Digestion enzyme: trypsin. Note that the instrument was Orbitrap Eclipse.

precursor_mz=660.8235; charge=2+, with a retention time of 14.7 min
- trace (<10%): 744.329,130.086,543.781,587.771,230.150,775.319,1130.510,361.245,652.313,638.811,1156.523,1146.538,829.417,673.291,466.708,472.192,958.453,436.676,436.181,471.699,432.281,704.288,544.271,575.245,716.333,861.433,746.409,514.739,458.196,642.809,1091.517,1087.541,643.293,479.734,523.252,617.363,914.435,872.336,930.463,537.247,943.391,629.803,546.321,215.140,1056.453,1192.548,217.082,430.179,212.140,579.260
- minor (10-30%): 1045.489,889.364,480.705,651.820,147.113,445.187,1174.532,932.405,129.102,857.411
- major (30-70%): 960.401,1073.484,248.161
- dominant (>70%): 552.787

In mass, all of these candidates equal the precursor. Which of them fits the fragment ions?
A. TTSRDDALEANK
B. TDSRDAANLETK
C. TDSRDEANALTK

Candidate C: TDSRDEANALTK. Matching b and y ions: 3 for A, 11 for B and 21 for C.

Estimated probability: 99%
Fragment assignments:
129.102	y1-18
130.086	y1-17
147.113	y1
215.140	internal LT
217.082	b2
230.150	y2-18
248.161	y2
361.245	y3
432.281	y4
436.181	b8-18^2+
436.676	b8-17^2+
445.187	b8^2+
471.699	b9-18^2+
472.192	b9-17^2+
480.705	b9^2+
537.247	b10^2+
543.781	y10-18^2+
544.271	y10-17^2+
546.321	y5
552.787	y10^2+
575.245	b5
579.260	b11-17^2+
587.771	b11^2+
617.363	y6
651.820	prec-18^2+
652.313	prec-17^2+
704.288	b6
746.409	y7
775.319	b7
861.433	y8
872.336	b8-17
889.364	b8
932.405	a9
960.401	b9
1045.489	a10
1056.453	b10-17
1073.484	b10
1087.541	y10-17
1146.538	a11
1156.523	b11-18
1174.532	b11